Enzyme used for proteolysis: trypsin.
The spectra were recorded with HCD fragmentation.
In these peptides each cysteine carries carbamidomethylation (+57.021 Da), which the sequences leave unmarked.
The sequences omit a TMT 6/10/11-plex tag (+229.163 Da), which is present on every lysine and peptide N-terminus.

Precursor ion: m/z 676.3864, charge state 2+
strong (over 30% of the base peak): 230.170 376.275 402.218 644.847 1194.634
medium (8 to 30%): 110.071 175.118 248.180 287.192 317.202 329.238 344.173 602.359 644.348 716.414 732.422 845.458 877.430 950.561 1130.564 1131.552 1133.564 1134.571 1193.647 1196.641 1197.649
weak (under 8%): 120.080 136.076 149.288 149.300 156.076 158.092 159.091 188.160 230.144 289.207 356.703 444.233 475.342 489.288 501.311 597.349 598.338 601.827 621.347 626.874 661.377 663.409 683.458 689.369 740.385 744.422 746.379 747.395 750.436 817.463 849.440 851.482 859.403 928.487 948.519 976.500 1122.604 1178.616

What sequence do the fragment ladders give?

For precursor m/z 676.3864 and charge 2+: neutral mass 1350.758 Da.

y ions: C-terminus first, starting mass water plus a proton (19.018):
y1 376.275: +357.257 = K(+229.16)
y2 475.342: +99.067 = V
y4 663.409: +188.067 = a mass that would fit G + M, or S + T
y5 750.436: +87.027 = S
y6 851.482: +101.046 = T
y7 950.561: +99.079 = V
Delta (MH+ - last y): 401.20 = a mass that would fit D + G, after taking off the terminal +229.16

b ions: N-terminus first, starting mass one proton (1.007):
b1 287.192: +286.185 = G with the terminal +229.16
b2 402.218: +115.026 = D
b 689.369: +287.151 = a mass that would fit M + R
b 746.379: +57.010 = G
b 877.430: +131.051 = M
b 976.500: +99.070 = V
End of the b ladder to MH+ - H2O: 357.25 = K(+229.16)

matched_peptide = GDVTSGMVK; calculated_mass = 1350.758 Da.

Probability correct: 99%
Peak assignments: 230.17 intact tag, 287.19 b1, 376.28 y1, 402.22 b2, 475.34 y2, 661.38 a5, 663.41 y4, 689.37 b5, 732.42 y5-H2O, 746.38 b6, 750.44 y5, 849.44 a7, 851.48 y6, 859.40 b7-H2O, 877.43 b7, 950.56 y7, 976.50 b8